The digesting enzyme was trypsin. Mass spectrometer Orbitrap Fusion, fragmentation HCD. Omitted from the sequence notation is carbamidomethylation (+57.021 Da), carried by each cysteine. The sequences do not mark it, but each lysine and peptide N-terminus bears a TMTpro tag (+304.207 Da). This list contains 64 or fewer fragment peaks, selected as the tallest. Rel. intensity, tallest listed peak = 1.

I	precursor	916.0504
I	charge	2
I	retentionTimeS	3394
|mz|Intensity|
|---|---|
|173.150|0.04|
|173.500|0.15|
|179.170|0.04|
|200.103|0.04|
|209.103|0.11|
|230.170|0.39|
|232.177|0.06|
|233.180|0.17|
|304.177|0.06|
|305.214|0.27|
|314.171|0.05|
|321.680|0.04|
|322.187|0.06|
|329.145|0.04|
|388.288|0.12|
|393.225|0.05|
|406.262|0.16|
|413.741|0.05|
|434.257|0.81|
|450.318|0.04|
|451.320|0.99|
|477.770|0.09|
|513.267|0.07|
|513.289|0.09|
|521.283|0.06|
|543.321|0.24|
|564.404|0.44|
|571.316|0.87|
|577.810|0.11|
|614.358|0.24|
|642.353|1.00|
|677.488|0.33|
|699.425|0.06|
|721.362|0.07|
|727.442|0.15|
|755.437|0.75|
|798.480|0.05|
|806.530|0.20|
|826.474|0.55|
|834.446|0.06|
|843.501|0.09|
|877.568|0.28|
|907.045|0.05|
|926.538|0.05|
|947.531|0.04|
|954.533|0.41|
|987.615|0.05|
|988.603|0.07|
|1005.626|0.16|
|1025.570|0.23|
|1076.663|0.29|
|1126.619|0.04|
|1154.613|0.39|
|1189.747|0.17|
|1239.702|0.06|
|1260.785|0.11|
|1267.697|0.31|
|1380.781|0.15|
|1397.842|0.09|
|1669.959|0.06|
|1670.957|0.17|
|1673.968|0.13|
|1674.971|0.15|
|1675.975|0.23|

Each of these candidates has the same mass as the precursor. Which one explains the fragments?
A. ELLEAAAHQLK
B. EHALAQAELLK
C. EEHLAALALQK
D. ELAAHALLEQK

Choice B (EHALAQAELLK).

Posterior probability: 0.99
Fragment matches: 451.32 y1; 564.40 y2; 677.49 y3; 806.53 y4; 877.57 y5; 1005.63 y6; 1076.66 y7; 1189.75 y8; 1260.79 y9; 1397.84 y10; 699.43 y10++; 434.26 b1; 571.32 b2; 642.35 b3; 755.44 b4; 826.47 b5; 413.74 b5++; 954.53 b6; 477.77 b6++; 1025.57 b7; 513.29 b7++; 1154.61 b8; 577.81 b8++; 1267.70 b9; 1380.78 b10; 987.62 y6-H2O; 988.60 y6-NH3; 406.26 a1; 543.32 a2; 614.36 a3; 727.44 a4; 798.48 a5; 926.54 a6; 1126.62 a8; 1239.70 a9; 907.05 p-H2O++; 200.10 int. AQ; 209.10 int. HA; 314.17 int. AEL; 322.19 int. HAL; 329.15 int. QAE; 393.23 int. HALA; 305.21 tag ion